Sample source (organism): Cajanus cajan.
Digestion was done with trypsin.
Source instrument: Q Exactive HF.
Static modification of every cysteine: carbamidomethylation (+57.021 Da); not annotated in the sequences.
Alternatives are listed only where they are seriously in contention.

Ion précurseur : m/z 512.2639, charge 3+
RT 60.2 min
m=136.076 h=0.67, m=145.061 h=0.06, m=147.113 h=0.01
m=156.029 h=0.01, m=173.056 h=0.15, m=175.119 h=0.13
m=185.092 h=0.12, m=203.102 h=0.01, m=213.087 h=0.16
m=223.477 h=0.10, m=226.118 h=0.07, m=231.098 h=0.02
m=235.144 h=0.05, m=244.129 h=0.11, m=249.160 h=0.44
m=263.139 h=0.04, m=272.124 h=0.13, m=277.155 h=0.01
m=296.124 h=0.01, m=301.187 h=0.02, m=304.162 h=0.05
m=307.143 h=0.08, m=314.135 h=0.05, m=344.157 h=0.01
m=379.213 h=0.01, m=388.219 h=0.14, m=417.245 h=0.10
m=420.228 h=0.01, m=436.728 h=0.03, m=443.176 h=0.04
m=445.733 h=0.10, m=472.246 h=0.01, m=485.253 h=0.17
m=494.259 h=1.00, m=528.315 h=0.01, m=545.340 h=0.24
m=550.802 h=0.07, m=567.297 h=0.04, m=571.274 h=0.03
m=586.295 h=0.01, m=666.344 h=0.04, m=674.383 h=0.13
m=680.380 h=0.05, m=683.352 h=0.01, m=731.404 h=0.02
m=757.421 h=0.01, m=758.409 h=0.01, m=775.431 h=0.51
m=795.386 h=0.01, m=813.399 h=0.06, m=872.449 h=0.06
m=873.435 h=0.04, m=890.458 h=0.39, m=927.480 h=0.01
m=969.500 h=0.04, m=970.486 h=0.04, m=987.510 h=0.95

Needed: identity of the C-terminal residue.
Arginine, R.

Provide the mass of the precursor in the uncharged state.
The m/z less the proton mass (1.00728), all multiplied by 3, is 1533.770 Da.

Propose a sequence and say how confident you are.
DGVYIPDTEKLER (firm, 99%)

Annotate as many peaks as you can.
136.076	imm. Y
145.061	a2
173.056	b2
175.119	y1
185.092	internal-PD-CO
203.102	internal-TE-CO
213.087	internal-PD
231.098	internal-TE
235.144	internal-VY-CO
244.129	a3
249.160	internal-YI-CO
263.139	internal-VY
272.124	b3
277.155	internal-YI
296.124	internal-PDT-H2O
304.162	y2
314.135	internal-PDT
379.213	y6-H2O++
388.219	y6++
417.245	y3
436.728	y7-H2O++
443.176	internal-PDTE
445.733	y7++
485.253	y8-H2O++
494.259	y8++
528.315	y4-NH3
545.340	y4
550.802	y9++
571.274	internal-PDTEK
674.383	y5
757.421	y6-H2O
758.409	y6-NH3
775.431	y6
872.449	y7-H2O
873.435	y7-NH3
890.458	y7
969.500	y8-H2O
970.486	y8-NH3
987.510	y8

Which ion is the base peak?
m/z 494.259 represents y8++, namely the last 8 residues (PDTEKLER), charge 2+.